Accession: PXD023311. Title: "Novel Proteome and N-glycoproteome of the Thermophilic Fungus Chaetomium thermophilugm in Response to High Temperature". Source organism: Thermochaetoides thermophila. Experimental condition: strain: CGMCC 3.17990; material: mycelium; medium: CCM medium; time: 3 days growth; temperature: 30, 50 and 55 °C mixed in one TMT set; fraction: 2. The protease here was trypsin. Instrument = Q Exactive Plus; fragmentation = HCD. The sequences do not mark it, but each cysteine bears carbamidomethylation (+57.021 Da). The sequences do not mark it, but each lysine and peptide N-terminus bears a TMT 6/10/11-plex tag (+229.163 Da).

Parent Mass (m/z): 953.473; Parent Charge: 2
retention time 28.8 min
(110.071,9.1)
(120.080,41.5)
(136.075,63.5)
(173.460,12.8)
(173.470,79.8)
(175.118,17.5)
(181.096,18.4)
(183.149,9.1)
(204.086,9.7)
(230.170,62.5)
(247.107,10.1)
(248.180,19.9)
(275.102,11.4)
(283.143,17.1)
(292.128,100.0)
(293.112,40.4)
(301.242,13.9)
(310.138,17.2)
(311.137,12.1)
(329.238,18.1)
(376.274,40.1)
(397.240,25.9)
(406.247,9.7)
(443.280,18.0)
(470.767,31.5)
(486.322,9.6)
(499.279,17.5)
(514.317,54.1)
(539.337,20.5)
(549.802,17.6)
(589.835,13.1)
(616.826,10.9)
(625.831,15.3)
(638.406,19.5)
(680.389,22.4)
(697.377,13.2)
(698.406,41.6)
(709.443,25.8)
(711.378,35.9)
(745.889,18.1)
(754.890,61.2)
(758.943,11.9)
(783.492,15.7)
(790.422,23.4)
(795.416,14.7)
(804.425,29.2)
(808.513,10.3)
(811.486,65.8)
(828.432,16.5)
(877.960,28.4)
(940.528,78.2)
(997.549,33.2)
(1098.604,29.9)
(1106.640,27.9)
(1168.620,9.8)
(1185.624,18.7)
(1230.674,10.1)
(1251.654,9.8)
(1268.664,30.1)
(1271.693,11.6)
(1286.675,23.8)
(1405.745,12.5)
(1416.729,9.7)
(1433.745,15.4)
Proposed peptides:
1. VNAPSIEGTSTFYQY, probability 99%
PTMs: only the fixed ones; Explained intensity: 51%; From protein: Endo-1,4-beta-xylanase (CTHT_0042130, G0SAF9); Peptide ends: one end was not made by the enzyme; Residues whose order the peaks leave open: P4-S5, Q14-Y15
Labelled peaks: 292.128 [y2-H2O+]; 940.528 [b7+]; 811.486 [b6+]; 136.075 [Imm-Y]; 230.170 [cleaved tag]; 514.317 [b3+]; 698.406 [b5+]; 120.080 [Imm-F]; 293.112 [y2-NH3+]; 997.549 [b8+]; 1268.664 [b11-H2O+]; 1098.604 [b9+]; 1286.675 [b11+]; 680.389 [b5-H2O+]; 1185.624 [b10+]; 329.238 [b1+]; 443.280 [b2+]; 310.138 [y2+]; 783.492 [a6+]; 1433.745 [b12+]; 301.242 [a1+]; 1405.745 [a12+]; 1416.729 [b12-NH3+]; 486.322 [a3+]